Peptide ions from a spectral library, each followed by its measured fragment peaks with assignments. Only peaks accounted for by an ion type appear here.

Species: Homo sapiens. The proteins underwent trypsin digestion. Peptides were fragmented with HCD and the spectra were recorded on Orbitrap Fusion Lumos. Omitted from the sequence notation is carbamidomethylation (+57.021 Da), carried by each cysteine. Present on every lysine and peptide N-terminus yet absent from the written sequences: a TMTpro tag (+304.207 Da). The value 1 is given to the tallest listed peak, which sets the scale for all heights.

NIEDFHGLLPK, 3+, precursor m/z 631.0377
110.0711;0.409 immonium H
120.0806;0.101 immonium F
195.0871;0.081 internal-HG
257.1395;0.017 internal-FH-28
274.6895;0.024 y2^2
285.1338;0.047 internal-FH
305.2140;0.048 whole tag
308.1711;0.048 internal-HGL
342.1555;0.065 internal-FHG
419.2573;0.070 b1
421.2547;0.022 internal-HGLL
451.3199;0.158 y1
455.2400;0.040 internal-FHGL
484.8133;0.023 y6^2
504.3451;0.024 a2
521.7670;0.021 b6-18^2
530.7726;0.273 b6^2
532.3414;0.078 b2
548.3726;1.000 y2
550.2782;0.026 b7-18^2
559.2831;0.612 b7^2
615.8254;0.117 b8^2
616.3266;0.132 b8^2 isotope
661.3839;0.062 b3
661.4561;0.148 y3
672.3668;0.022 b9^2
672.8687;0.037 b9^2 isotope
774.5411;0.031 y4
776.4105;0.513 b4
831.5628;0.098 y5
895.4833;0.078 a5
923.4789;0.432 b5
968.6210;0.018 y6
1117.5588;0.023 b7
Confidence: 99%

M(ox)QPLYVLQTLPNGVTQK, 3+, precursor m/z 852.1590
136.0756;0.184 immonium Y
212.1025;0.160 internal-PN
230.1133;0.039 internal-QT
242.1494;0.047 internal-LQ
269.1240;0.091 internal-PNG
305.2139;0.045 whole tag
325.1866;0.264 internal-LPN
343.1971;0.049 internal-LQT
368.1921;0.081 internal-PNGV
424.2554;0.041 a1
451.3198;0.290 y1
452.2494;0.060 b1
516.3092;0.067 b2-64
524.3095;0.188 y7^2
579.3787;0.130 y2
580.3084;0.312 b2
680.4260;0.436 y3
779.4937;0.068 y4
790.4448;0.427 b4
836.5154;0.155 y5
889.5095;0.081 b5-64
925.5140;0.061 a5
950.5589;0.067 y6
953.5082;0.494 b5
988.5786;0.107 b6-64
1024.5830;0.050 a6
1030.5870;0.118 y7-17
1047.6116;1.000 y7
1052.5760;0.532 b6
1101.6615;0.051 b7-64
1160.6946;0.076 y8
1165.6603;0.224 b7
1293.7219;0.048 b8
1376.7557;0.070 b9-18
Confidence: 99%